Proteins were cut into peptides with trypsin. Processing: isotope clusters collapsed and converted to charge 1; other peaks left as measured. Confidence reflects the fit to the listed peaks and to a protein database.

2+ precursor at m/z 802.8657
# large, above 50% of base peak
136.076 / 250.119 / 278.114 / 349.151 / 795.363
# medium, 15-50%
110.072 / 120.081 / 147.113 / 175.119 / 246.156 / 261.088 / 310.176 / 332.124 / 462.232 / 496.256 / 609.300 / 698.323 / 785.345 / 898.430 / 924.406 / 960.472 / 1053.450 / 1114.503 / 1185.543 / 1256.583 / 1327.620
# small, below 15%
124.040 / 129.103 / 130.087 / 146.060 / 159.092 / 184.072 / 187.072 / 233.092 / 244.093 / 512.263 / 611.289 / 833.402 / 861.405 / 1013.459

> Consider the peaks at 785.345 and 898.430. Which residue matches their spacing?
With a residue mass of 113.084, leucine or isoleucine (L/I) matches the gap of 113.085.

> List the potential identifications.
  NYAAATDLSSDWYK: 99%

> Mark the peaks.
147.113: y1
310.176: y2
496.256: y3
611.289: y4
785.345: y6
898.430: y7
1013.459: y8
1114.503: y9
1185.543: y10
1256.583: y11
1327.620: y12
278.114: b2
349.151: b3
129.103: y1-H2O
130.087: y1-NH3
261.088: b2-NH3
332.124: b3-NH3
250.119: a2
136.076: immonium Y
159.092: immonium W

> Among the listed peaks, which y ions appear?
y1, y2, y3, y4, y6, y7, y8, y9, y10, y11 and y12.

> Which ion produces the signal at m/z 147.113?
At m/z 147.113 the ion is y1, which denotes the last residue (K), charge 1+.